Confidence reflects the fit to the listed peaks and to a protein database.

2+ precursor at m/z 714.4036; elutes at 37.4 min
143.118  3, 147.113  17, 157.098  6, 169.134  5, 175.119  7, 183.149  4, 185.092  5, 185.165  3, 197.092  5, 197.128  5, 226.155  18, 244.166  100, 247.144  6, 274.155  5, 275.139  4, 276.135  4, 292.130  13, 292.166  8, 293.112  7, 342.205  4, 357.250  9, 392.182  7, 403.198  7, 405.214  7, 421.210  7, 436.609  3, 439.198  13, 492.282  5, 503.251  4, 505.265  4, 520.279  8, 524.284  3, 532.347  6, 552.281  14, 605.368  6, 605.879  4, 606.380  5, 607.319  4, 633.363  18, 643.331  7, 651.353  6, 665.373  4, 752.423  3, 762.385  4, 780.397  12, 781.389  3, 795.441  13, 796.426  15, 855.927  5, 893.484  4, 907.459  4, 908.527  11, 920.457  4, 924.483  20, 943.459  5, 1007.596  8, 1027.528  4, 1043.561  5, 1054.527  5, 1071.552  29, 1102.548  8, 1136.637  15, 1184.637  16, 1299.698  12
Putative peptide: KYEVIYQFIPK
Probability: 0.99
Mods: none; Elemental formula: C71H106N14O17; Error: +4.6 ppm; Explained intensity: 76%; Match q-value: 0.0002; Measured neutral mass: 1426.793 Da; Residues whose order the peaks leave open: none
Ions assigned:
ion	m/z
y1	147.113
y2-H2O	226.155
y2	244.166
b2-H2O	274.155
b2-NH3	275.139
int(QF)	276.135
int(YQ)	292.130
b2	292.166
int(YE)	293.112
int(EVI)	342.205
y3	357.250
int(YEV)	392.182
b3-H2O	403.198
int(IYQ)	405.214
b3	421.210
int(YQF)	439.198
a4	492.282
b4-NH3	503.251
int(YEVI)	505.265
b4	520.279
int(IYQF)	552.281
a5	605.368
b5	633.363
y6	795.441
b6	796.426
b7-NH3	907.459
y7	908.527
b7	924.483
y8	1007.596
a8	1043.561
b8-NH3	1054.527
b8	1071.552
y9	1136.637
b9	1184.637
y10	1299.698

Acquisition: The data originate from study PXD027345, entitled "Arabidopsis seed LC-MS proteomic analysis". Species sampled: Arabidopsis thaliana. Recorded for this sample: strain: Columbia-0; material: germinating seeds; genotype: wild type; extract: total protein, chloroform/methanol precipitation, tryptic digest. Cleaved with trypsin. The peptide ions were fragmented by HCD; the mass spectrometer was Q Exactive HF.